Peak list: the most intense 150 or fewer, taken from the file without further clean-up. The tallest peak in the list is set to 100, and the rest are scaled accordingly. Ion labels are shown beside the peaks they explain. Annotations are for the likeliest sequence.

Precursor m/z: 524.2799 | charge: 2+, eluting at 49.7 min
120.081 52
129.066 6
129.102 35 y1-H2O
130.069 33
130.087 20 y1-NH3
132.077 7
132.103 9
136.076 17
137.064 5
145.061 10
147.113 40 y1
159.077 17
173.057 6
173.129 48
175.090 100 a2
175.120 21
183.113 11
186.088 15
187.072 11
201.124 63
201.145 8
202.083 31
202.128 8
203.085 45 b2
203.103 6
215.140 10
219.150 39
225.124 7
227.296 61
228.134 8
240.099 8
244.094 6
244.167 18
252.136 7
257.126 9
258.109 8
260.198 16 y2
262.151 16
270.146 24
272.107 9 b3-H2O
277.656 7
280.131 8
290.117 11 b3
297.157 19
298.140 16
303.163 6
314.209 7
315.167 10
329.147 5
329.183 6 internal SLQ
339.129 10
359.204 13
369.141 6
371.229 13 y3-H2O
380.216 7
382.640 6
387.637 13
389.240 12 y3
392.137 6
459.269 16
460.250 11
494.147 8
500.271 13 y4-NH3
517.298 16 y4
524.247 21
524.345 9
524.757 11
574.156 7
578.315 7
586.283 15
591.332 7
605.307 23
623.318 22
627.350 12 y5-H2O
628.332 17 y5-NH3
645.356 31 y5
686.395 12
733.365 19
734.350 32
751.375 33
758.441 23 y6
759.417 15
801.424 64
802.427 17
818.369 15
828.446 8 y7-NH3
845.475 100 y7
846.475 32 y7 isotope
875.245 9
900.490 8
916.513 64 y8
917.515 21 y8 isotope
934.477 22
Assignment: MASLQQEIK
Estimated confidence: firm, 99%
Modifications: none
Molecular formula: C44H78N12O15S
Share of listed intensity explained: 36%
Backbone bonds with an ion: 8 of 8
Observed mass: 1046.545 Da

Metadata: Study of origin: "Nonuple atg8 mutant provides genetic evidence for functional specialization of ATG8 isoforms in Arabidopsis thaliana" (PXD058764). Taxonomy: Arabidopsis thaliana. The sample: strain: Col-0; material: seedlings, 7-day-old; extract: streptavidin pull-down of biotinylated proteins, on-bead trypsin digest. Enzyme: trypsin. The peptide ions were fragmented by HCD; the mass spectrometer was Orbitrap Exploris 480.